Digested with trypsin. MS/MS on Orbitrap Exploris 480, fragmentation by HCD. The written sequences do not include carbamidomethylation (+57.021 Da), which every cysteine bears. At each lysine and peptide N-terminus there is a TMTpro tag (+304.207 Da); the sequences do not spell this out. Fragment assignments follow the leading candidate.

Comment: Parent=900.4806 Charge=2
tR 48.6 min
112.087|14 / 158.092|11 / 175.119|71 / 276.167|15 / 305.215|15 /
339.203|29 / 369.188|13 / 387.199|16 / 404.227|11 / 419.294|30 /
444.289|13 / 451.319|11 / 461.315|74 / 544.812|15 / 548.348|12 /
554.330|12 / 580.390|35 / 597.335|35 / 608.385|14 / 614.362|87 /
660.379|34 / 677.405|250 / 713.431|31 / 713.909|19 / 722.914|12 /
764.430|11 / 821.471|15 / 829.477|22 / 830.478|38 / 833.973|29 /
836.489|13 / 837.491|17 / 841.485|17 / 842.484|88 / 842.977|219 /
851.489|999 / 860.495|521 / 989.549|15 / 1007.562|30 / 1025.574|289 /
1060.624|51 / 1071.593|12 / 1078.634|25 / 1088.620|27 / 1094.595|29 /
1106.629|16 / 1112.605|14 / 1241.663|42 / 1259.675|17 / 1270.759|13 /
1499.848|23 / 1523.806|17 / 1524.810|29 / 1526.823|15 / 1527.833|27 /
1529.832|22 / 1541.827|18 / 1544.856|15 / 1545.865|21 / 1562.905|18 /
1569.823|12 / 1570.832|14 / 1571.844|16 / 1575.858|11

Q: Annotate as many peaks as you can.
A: [(112.087, "imm. R-NH3"), (158.092, "y(1)-NH3"), (175.119, "y(1)"), (276.167, "y(2)"), (305.215, "whole tag"), (339.203, "internal PIQ"), (387.199, "y(3)-NH3"), (404.227, "y(3)"), (461.315, "b(1)"), (544.812, "b(7)-H3PO4^2"), (580.390, "a(2)"), (597.335, "y(5)-NH3"), (608.385, "b(2)"), (614.362, "y(5)"), (677.405, "b(3)-H3PO4"), (713.431, "y(6)"), (713.909, "b(10)-H3PO4^2"), (764.430, "b(11)-H3PO4^2"), (841.485, "y(7)"), (851.489, "precursor-H3PO4^2"), (989.549, "b(6)-H3PO4"), (1007.562, "y(9)-H2O"), (1025.574, "y(9)"), (1088.620, "b(7)-H3PO4"), (1094.595, "y(10)-H3PO4"), (1241.663, "y(11)-H3PO4")]

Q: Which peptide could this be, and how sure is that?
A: RFS[+79.9663]PSQVPIQTR (confidence 99%)

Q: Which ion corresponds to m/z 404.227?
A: The peak at m/z 404.227 is y(3): the last 3 residues (QTR), charge 1+.

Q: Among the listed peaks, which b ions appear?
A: b1 and b2.

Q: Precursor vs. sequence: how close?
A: A theoretical m/z of 900.4781 puts the error at +2.8 ppm.

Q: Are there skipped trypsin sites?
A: 1 in total, after R1.